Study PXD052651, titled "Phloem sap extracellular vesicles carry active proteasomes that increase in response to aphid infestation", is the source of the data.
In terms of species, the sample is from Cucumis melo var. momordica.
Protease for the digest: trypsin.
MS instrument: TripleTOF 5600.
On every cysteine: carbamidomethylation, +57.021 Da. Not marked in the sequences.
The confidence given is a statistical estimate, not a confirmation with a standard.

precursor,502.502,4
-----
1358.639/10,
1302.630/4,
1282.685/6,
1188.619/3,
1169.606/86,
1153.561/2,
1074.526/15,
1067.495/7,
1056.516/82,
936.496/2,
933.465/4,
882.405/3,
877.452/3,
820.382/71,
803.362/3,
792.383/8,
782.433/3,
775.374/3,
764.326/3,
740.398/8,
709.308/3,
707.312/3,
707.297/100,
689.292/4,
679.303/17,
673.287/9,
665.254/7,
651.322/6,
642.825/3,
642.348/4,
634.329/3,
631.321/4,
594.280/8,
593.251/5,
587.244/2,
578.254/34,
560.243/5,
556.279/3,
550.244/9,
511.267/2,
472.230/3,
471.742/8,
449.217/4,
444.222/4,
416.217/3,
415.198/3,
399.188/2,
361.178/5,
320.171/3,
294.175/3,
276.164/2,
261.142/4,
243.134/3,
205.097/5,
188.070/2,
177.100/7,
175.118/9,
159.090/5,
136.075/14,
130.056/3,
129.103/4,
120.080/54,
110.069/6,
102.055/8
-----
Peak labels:
  175.118 y1
  361.178 y3
  1074.526 y10
  320.171 b2
  449.217 b3
  578.254 b4
  707.297 b5
  820.382 b6
  933.465 b7
  444.222 y4-H2O
  673.287 y7-H2O
  415.198 y8-H2O 2+
  471.742 y9-H2O 2+
  472.230 y9-NH3 2+
  1056.516 y10-H2O
  1169.606 y11-H2O
  1282.685 y12-H2O
  560.243 b4-H2O
  689.292 b5-H2O
  803.362 b6-NH3
  679.303 a5
  792.383 a6
  243.134 internal EL
  102.055 E immonium
  136.075 Y immonium
Peptide: YREEELLNLRGDGTGER
Confidence: confident, 99%
Modified residues: none | Chemical formula: C83H135N27O31 | Cleavages seen: 8 of 16 | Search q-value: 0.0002 | Precursor neutral mass: 2005.979 Da | Order taken from the database: Y1-R2, N8-T14, G15-E16